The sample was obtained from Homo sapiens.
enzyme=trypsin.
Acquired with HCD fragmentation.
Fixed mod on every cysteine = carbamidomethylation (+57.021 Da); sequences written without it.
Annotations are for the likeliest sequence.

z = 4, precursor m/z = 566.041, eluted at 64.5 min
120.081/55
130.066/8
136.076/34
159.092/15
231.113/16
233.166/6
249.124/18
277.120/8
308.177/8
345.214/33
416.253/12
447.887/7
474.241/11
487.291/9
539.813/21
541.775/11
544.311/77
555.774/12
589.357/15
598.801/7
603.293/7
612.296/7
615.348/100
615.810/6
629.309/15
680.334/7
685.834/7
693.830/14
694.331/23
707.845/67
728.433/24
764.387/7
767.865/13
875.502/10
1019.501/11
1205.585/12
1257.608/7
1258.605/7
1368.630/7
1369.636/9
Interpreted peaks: 345.214 is y3 +PTK, 416.253 is y4 +A, 487.291 is y5 +A, 544.311 is y6 +G, 615.348 is y7 +A, 308.177 is y7²⁺, 728.433 is y8 +I, 875.502 is y9 +F, 277.120 is b2 +EF, 612.296 is b10²⁺, 693.830 is b11²⁺ +Y, 1019.501 is b9-H2O, 1205.585 is b10-H2O, 603.293 is b10-H2O²⁺, 1368.630 is b11-H2O, 1369.636 is b11-NH3, 249.124 is a2, 120.081 is immonium F, 136.076 is immonium Y, 159.092 is immonium W, 694.331 is b11²⁺ 13C
Putative peptide: EFPEVHLGQWYFIAGAAPTK
ID confidence: fairly confident, 90%
Modifications: none
Formula: C109H153N25O28
Theoretical neutral mass: 2260.1317 Da
Matched intensity: 66%
Precursor neutral mass: 2260.135 Da
Order not fixed by the main ion series: E1-F2, P3-W10, P18-K20